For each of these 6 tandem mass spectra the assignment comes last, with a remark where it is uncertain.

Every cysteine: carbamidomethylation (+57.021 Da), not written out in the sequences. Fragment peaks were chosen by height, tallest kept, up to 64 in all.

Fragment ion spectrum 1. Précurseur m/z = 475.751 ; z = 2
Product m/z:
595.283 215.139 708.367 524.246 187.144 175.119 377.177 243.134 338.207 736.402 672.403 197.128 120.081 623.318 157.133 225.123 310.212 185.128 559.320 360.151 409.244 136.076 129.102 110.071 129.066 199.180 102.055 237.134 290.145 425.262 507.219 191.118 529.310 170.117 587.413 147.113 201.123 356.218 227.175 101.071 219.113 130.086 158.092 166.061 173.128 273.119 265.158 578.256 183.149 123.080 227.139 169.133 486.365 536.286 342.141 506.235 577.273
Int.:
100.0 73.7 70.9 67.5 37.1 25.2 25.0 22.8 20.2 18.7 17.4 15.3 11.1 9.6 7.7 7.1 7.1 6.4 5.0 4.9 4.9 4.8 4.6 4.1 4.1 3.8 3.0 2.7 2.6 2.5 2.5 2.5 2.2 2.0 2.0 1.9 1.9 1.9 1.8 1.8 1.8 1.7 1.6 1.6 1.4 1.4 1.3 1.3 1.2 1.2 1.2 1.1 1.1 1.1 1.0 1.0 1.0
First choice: EIIAFSDR
Estimated confidence: confident
Other contenders: none close
Species: Homo sapiens
Identified fragments: {"102.055": "a1", "120.081": "immonium F", "157.133": "int(IA-28)", "158.092": "y1-17", "175.119": "y1", "185.128": "int(IA)", "191.118": "int(AF-28)", "199.180": "int(II-28)", "215.139": "a2", "219.113": "int(AF)", "225.123": "b2-18", "227.175": "int(II)", "243.134": "b2", "273.119": "y2-17", "290.145": "y2", "338.207": "b3-18", "356.218": "b3", "360.151": "y3-17", "377.177": "y3", "409.244": "b4-18", "506.235": "y4-18", "507.219": "y4-17", "524.246": "y4", "577.273": "y5-18", "578.256": "y5-17", "595.283": "y5", "708.367": "y6"}

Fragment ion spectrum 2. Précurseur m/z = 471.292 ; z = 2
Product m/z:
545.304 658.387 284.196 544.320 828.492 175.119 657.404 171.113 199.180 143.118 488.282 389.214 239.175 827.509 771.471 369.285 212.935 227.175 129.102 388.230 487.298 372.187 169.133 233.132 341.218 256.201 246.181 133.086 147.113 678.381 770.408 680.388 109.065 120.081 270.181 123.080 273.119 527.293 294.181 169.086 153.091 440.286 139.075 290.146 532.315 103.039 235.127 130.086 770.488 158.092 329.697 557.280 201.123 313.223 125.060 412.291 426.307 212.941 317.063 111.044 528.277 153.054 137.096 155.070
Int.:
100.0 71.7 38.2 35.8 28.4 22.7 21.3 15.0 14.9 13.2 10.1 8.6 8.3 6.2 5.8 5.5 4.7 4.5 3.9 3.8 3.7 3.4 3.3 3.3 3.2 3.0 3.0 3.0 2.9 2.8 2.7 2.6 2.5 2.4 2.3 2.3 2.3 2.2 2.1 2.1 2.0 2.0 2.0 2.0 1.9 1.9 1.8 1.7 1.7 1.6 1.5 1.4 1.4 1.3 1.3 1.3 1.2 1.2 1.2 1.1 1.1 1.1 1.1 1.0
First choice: LGIIGVVN[Deamidated]R
Estimated confidence: confident
Other contenders: none close
Species: Homo sapiens
Identified fragments: {"143.118": "a2", "158.092": "y1-17", "171.113": "b2", "175.119": "y1", "199.180": "int(II-28)", "227.175": "int(II)", "256.201": "a3", "270.181": "int(IGV)", "273.119": "y2-17", "284.196": "b3", "290.146": "y2", "329.697": "y6(2+)", "341.218": "int(GIIG)", "372.187": "y3-17", "389.214": "y3", "488.282": "y4", "528.277": "y5-17", "545.304": "y5", "658.387": "y6", "771.471": "y7", "828.492": "y8"}

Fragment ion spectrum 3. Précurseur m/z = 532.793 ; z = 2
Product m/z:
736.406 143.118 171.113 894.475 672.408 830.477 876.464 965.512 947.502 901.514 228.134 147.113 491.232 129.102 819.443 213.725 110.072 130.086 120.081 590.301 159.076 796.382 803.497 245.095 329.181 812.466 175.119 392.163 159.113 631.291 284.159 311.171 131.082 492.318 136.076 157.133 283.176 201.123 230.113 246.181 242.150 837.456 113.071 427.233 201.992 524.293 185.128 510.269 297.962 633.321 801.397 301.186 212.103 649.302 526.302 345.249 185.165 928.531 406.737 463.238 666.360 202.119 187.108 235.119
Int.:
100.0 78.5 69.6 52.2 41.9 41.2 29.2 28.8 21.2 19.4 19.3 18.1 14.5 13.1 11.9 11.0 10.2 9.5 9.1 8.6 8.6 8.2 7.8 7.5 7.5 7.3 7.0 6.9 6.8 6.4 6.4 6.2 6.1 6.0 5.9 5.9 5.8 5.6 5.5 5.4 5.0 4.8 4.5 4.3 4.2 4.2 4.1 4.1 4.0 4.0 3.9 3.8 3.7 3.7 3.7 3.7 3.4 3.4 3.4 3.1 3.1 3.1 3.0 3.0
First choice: VAGTPM[Oxidation]FVVK
Estimated confidence: confident
Other contenders: none close
Species: Homo sapiens
Identified fragments: {"120.081": "immonium F", "129.102": "y1-18", "130.086": "y1-17", "131.082": "int(GT-28)", "143.118": "a2", "147.113": "y1", "159.076": "int(GT)", "171.113": "b2", "212.103": "int(AGT-18)", "228.134": "b3", "230.113": "int(AGT)", "245.095": "int(PM[Oxidation])", "246.181": "y2", "301.186": "a4", "311.171": "b4-18", "329.181": "b4", "345.249": "y3", "392.163": "int(PM[Oxidation]F)", "491.232": "int(PM[Oxidation]FV)", "492.318": "y4", "590.301": "int(PM[Oxidation]FVV)", "672.408": "y6-64", "736.406": "y6", "801.397": "b8-18", "819.443": "y7-18", "830.477": "y8-64", "837.456": "y7", "876.464": "y8-18", "894.475": "y8", "901.514": "y9-64", "947.502": "y9-18", "965.512": "y9"}

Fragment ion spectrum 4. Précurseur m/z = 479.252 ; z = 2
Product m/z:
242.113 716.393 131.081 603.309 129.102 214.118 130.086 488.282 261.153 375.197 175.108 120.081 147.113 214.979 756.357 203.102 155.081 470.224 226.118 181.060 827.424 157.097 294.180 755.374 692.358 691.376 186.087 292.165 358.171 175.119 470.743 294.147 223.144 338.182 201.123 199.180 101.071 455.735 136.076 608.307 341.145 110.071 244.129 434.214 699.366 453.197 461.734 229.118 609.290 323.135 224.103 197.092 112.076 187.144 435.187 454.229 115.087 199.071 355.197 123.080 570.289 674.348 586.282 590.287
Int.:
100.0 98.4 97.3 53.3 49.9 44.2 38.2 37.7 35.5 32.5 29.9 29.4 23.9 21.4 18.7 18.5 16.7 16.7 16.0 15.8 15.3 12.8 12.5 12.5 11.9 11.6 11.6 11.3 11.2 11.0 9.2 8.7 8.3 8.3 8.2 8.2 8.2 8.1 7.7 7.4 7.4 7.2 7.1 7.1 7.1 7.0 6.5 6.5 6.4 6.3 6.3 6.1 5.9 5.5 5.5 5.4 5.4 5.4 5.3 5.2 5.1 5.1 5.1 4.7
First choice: [Delta:H(2)C(2)]-SQLDINNK
Estimated confidence: fairly confident
Other contenders: none close
Species: Homo sapiens
Identified fragments: {"101.071": "immonium Q", "129.102": "y1-18", "130.086": "y1-17", "147.113": "y1", "201.123": "int(LD-28)", "214.118": "a2", "224.103": "b2-18", "229.118": "int(LD)", "242.113": "b2", "244.129": "y2-17", "261.153": "y2", "355.197": "b3", "358.171": "y3-17", "375.197": "y3", "453.197": "b4-17", "470.224": "b4", "470.743": "p-17(2+)", "488.282": "y4", "586.282": "y5-17", "603.309": "y5", "699.366": "y6-17", "716.393": "y6", "827.424": "y7-17"}

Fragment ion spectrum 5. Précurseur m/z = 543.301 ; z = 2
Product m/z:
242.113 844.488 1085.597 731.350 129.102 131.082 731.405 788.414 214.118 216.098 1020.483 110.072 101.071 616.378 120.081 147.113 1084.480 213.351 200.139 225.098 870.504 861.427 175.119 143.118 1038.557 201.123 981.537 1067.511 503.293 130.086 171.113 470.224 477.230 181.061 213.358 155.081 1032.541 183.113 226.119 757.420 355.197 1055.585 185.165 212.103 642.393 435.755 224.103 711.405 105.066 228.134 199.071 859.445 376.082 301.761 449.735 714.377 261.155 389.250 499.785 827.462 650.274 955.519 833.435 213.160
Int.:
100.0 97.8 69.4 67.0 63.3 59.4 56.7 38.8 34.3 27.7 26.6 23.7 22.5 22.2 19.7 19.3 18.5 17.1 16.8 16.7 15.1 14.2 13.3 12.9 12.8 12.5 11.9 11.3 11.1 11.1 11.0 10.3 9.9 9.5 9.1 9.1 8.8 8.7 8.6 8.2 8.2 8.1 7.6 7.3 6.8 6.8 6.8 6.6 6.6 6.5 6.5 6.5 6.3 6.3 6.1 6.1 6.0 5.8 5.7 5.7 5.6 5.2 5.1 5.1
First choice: no peptide assigned

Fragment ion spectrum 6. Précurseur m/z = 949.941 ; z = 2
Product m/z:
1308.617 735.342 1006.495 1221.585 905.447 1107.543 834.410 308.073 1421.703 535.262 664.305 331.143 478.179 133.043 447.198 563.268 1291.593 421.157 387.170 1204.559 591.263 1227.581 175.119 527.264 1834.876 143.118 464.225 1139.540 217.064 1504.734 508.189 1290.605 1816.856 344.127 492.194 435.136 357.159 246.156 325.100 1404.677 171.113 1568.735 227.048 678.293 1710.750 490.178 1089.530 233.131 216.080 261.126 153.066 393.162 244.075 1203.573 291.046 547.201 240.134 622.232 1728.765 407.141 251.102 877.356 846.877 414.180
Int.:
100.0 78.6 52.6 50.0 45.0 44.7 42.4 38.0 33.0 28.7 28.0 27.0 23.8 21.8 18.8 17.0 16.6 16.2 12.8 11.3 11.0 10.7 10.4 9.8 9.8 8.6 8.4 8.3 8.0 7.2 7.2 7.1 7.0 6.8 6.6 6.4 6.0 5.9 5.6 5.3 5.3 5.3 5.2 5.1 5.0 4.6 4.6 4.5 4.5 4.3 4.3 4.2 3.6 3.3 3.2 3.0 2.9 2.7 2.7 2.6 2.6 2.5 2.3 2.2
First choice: AVCM[Oxidation]LSNTTAVAEAW[Dioxidation]AR
Estimated confidence: fairly confident
Other contenders: none close
Species: Homo sapiens
Identified fragments: {"133.043": "immonium C(cam)", "143.118": "a2", "171.113": "b2", "175.119": "y1", "233.131": "int(M[Oxidation]L-28)", "246.156": "y2", "261.126": "int(M[Oxidation]L)", "308.073": "int(CM[Oxidation])", "331.143": "b3", "407.141": "int(VCM[Oxidation])", "414.180": "b4-64", "421.157": "int(CM[Oxidation]L)", "447.198": "y3-17", "464.225": "y3", "478.179": "b4", "508.189": "int(CM[Oxidation]LS)", "527.264": "b5-64", "535.262": "y4", "563.268": "a5", "591.263": "b5", "664.305": "y5", "678.293": "b6", "735.342": "y6", "834.410": "y7", "905.447": "y8", "1006.495": "y9", "1089.530": "y10-18", "1107.543": "y10", "1203.573": "y11-18", "1204.559": "y11-17", "1221.585": "y11", "1290.605": "y12-18", "1291.593": "y12-17", "1308.617": "y12", "1404.677": "y13-17", "1421.703": "y13", "1504.734": "y14-64", "1568.735": "y14", "1710.750": "y15-18", "1728.765": "y15"}

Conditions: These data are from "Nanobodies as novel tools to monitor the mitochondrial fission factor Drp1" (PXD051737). Biological source: Homo sapiens. The protease used was trypsin. Run on Q Exactive HF. Processing: isotope clusters collapsed and converted to charge 1; other peaks left as measured.